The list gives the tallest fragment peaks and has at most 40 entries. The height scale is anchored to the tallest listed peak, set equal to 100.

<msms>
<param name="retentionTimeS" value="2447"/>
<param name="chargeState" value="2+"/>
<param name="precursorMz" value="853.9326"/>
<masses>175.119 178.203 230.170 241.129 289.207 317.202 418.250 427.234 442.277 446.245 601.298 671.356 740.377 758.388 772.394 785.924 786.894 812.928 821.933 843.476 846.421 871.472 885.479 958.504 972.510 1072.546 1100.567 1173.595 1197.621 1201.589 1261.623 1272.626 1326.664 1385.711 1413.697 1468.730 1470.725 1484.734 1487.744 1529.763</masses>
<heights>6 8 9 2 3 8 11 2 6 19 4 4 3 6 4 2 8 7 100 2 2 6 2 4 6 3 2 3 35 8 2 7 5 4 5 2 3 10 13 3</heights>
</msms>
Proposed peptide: [+229.1629]-SEPQSLSNEALM[+15.9949]R (99%)
Modifications: a TMT 6/10/11-plex tag on the N-terminus and oxidation on M12 | Formula: C67[13C]4H120N19[15N]O26S | Backbone bonds with an ion: 11 of 12 | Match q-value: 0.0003 | Protein's organism: Mus musculus
Fragment assignments: 175.119 y1, 230.170 intact tag, 289.207 a1, 317.202 b1, 418.250 a2, 442.277 y4-64, 446.245 b2, 671.356 b4, 740.377 b5-18, 758.388 b5, 772.394 y7-64, 821.933 prec-64^2+, 843.476 a6, 871.472 b6, 885.479 y8-64, 958.504 b7, 972.510 y9-64, 1072.546 b8, 1100.567 y10-64, 1173.595 a9, 1197.621 y11-64, 1201.589 b9, 1261.623 y11, 1272.626 b10, 1326.664 y12-64, 1385.711 b11

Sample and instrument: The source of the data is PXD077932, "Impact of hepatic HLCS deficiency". The sample was taken from Mus musculus. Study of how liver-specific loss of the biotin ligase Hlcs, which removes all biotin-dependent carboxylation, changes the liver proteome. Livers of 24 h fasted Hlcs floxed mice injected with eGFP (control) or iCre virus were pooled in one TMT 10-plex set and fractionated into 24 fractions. Sample details: run type: fraction series; material: liver; genotype: Hlcs floxed; time: 24 h fasted; tmt mix: eGFP-injected control and iCre-injected Hlcs liver knockout; fraction: 9. The protease used was trypsin. Instrument = Orbitrap Fusion Lumos; fragmentation = HCD.